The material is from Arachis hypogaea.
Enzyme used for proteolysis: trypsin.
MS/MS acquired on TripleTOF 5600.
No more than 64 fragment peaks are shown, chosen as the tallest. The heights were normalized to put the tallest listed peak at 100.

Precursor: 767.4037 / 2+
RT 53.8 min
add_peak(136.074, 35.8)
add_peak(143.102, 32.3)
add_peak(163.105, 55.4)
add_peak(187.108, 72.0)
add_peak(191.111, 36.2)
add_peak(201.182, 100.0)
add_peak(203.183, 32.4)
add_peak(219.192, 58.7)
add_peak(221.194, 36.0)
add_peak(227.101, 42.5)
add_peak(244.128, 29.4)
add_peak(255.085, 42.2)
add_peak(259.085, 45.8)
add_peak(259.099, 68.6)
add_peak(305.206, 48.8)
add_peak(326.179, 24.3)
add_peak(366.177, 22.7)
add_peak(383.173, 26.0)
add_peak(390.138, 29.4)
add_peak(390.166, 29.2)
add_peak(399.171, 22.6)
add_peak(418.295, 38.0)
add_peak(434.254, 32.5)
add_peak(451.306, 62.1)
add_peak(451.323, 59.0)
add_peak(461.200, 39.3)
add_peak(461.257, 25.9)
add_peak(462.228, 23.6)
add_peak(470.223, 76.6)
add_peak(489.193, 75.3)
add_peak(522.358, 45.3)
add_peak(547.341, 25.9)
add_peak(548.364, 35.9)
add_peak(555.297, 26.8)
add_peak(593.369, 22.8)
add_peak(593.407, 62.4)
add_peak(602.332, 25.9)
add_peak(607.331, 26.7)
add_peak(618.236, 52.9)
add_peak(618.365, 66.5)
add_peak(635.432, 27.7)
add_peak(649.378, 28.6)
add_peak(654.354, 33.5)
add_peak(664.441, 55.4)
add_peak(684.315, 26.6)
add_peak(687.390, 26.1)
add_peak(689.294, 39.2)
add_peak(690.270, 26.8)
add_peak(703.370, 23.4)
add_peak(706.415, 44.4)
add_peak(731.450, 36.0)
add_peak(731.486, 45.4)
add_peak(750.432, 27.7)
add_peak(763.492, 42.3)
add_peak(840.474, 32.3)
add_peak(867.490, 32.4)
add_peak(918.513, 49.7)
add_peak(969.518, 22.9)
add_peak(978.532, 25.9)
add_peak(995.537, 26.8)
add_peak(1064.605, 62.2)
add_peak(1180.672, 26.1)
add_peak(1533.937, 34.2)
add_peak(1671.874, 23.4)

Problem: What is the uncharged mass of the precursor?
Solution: The neutral mass is 1532.793 Da, from (m/z − 1.00728) × 2.

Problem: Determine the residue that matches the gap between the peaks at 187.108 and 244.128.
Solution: The separation is 57.020, consistent with glycine (G) at residue mass 57.021.

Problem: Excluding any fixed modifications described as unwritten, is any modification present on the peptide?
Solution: Yes, the peptide bears an iTRAQ 8-plex tag on the N-terminus.

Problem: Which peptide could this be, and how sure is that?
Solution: (itraq8)-EIALWFPEGPA
Confidence: 0.99

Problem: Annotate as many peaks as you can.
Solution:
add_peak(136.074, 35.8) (?)
add_peak(143.102, 32.3) (?)
add_peak(163.105, 55.4) (?)
add_peak(187.108, 72.0) (y2)
add_peak(191.111, 36.2) (?)
add_peak(201.182, 100.0) (?)
add_peak(203.183, 32.4) (?)
add_peak(219.192, 58.7) (?)
add_peak(221.194, 36.0) (?)
add_peak(227.101, 42.5) (?)
add_peak(244.128, 29.4) (y3)
add_peak(255.085, 42.2) (?)
add_peak(259.085, 45.8) (?)
add_peak(259.099, 68.6) (?)
add_peak(305.206, 48.8) (?)
add_peak(326.179, 24.3) (?)
add_peak(366.177, 22.7) (?)
add_peak(383.173, 26.0) (?)
add_peak(390.138, 29.4) (?)
add_peak(390.166, 29.2) (?)
add_peak(399.171, 22.6) (?)
add_peak(418.295, 38.0) (?)
add_peak(434.254, 32.5) (b1)
add_peak(451.306, 62.1) (?)
add_peak(451.323, 59.0) (?)
add_peak(461.200, 39.3) (?)
add_peak(461.257, 25.9) (?)
add_peak(462.228, 23.6) (?)
add_peak(470.223, 76.6) (y5)
add_peak(489.193, 75.3) (?)
add_peak(522.358, 45.3) (?)
add_peak(547.341, 25.9) (b2)
add_peak(548.364, 35.9) (?)
add_peak(555.297, 26.8) (?)
add_peak(593.369, 22.8) (?)
add_peak(593.407, 62.4) (?)
add_peak(602.332, 25.9) (?)
add_peak(607.331, 26.7) (?)
add_peak(618.236, 52.9) (?)
add_peak(618.365, 66.5) (b3)
add_peak(635.432, 27.7) (?)
add_peak(649.378, 28.6) (?)
add_peak(654.354, 33.5) (?)
add_peak(664.441, 55.4) (?)
add_peak(684.315, 26.6) (?)
add_peak(687.390, 26.1) (?)
add_peak(689.294, 39.2) (?)
add_peak(690.270, 26.8) (?)
add_peak(703.370, 23.4) (?)
add_peak(706.415, 44.4) (?)
add_peak(731.450, 36.0) (b4)
add_peak(731.486, 45.4) (?)
add_peak(750.432, 27.7) (?)
add_peak(763.492, 42.3) (?)
add_peak(840.474, 32.3) (?)
add_peak(867.490, 32.4) (?)
add_peak(918.513, 49.7) (?)
add_peak(969.518, 22.9) (?)
add_peak(978.532, 25.9) (?)
add_peak(995.537, 26.8) (?)
add_peak(1064.605, 62.2) (b6)
add_peak(1180.672, 26.1) (?)
add_peak(1533.937, 34.2) (?)
add_peak(1671.874, 23.4) (?)

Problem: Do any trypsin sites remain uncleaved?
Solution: None.